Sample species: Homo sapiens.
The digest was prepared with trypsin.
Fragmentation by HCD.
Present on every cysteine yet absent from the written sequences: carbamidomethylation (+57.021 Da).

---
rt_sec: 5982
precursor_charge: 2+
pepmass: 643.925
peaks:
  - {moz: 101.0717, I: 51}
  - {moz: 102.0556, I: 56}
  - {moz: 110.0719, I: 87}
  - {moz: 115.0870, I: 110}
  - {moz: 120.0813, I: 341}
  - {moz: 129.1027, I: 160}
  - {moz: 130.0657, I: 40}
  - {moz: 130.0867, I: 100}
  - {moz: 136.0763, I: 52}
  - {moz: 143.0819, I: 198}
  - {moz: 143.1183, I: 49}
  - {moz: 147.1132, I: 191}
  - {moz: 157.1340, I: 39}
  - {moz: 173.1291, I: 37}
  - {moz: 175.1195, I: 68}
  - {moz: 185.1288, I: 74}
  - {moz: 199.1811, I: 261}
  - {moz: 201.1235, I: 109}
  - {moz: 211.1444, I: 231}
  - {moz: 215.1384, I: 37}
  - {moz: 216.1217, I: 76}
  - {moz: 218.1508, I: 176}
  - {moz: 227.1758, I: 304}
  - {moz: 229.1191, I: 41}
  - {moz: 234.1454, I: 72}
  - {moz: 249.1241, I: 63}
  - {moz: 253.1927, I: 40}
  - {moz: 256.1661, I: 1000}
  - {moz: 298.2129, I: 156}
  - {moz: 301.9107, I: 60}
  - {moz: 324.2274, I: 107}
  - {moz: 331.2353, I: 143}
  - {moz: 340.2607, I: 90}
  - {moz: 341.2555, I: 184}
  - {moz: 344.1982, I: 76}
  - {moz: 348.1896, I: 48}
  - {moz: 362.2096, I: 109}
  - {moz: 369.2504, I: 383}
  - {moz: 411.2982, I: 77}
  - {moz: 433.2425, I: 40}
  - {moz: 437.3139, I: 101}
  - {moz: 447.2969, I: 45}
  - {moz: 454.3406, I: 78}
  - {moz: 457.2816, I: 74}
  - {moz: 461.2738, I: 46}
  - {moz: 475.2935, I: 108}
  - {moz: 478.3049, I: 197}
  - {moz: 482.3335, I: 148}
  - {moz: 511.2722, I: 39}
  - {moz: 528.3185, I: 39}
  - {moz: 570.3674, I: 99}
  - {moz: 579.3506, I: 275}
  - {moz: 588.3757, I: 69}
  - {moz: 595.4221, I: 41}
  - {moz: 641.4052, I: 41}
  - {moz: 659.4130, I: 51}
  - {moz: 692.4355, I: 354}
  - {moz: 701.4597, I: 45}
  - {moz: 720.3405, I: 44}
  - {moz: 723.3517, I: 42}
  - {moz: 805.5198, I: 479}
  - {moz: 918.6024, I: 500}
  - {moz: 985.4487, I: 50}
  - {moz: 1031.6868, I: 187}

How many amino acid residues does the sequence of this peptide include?
12 residues long.

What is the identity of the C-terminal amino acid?
Lysine (K)

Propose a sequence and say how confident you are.
AALLLLLTFLAK
Confidence: almost certain

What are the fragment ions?
  115.0870 a2+
  120.0813 imm F
  129.1027 y1-H2O+
  130.0867 y1-NH3+
  143.0819 b2+
  147.1132 y1+
  157.1340 internal-AL-CO
  185.1288 internal-AL
  199.1811 internal-LL-CO
  201.1235 y2-NH3+
  215.1384 internal-LT
  218.1508 y2+
  227.1758 internal-LL
  249.1241 internal-TF
  256.1661 b3+
  298.2129 internal-ALL
  331.2353 y3+
  340.2607 internal-LLL
  341.2555 a4+
  344.1982 internal-LTF-H2O
  362.2096 internal-LTF
  369.2504 b4+
  411.2982 internal-ALLL
  433.2425 internal-TFLA
  454.3406 a5+
  461.2738 y4-NH3+
  475.2935 internal-LLTF
  478.3049 y4+
  482.3335 b5+
  579.3506 y5+
  595.4221 b6+
  692.4355 y6+
  805.5198 y7+
  918.6024 y8+
  1031.6868 y9+

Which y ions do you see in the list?
y1, y2, y3, y4, y5, y6, y7, y8 and y9.

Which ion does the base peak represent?
The identity of the m/z 256.1661 peak is b3+: the first 3 residues (AAL), charge 1+.

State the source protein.
Importin-4 (IPO4, Q8TEX9), residues 1042 to 1053.

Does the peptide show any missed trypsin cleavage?
Missed sites: 0.